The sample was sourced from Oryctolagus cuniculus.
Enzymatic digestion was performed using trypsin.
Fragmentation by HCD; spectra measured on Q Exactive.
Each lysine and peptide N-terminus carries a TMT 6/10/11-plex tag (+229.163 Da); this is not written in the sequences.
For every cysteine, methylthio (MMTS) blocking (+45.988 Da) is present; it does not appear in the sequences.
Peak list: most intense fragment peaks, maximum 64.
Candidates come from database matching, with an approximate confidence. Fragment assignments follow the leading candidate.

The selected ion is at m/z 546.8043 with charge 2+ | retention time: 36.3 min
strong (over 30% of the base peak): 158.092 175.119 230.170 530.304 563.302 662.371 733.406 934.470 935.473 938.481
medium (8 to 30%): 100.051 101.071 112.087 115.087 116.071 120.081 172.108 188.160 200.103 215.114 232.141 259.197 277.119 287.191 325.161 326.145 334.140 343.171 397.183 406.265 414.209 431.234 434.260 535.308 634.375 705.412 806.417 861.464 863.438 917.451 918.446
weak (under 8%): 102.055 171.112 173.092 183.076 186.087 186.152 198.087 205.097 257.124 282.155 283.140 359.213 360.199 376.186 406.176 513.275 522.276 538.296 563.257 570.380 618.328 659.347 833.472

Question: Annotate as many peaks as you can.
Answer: immonium Q 101.07, immonium E 102.06, immonium R-NH3 112.09, immonium F 120.08, y1-NH3 158.09, VA internal 171.11, AQ-CO internal 172.11, y1 175.12, QG internal 186.09, AQ internal 200.10, y2-NH3 215.11, intact tag 230.17, y2 232.14, AQG internal 257.12, a1 259.20, FE internal 277.12, b1 287.19, y3-NH3 343.17, y3 360.20, FEV internal 376.19, a2 406.27, y4-NH3 414.21, y4 431.23, b2 434.26, y5-NH3 513.28, y5 530.30, a3 535.31, b3 563.30, a4 634.38, y6 659.35, b4 662.37, a5 705.41, b5 733.41, y7 806.42, a6 833.47, b6 861.46

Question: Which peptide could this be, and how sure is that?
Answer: GFEVAQGR
Certainty: near certain, 99%

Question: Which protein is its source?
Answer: Acyl-CoA dehydrogenase family member 10 (ACAD10, G1T161), residues 908 to 915.

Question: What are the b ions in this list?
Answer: b1, b2, b3, b4, b5 and b6.

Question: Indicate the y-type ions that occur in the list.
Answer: y1, y2, y3, y4, y5, y6 and y7.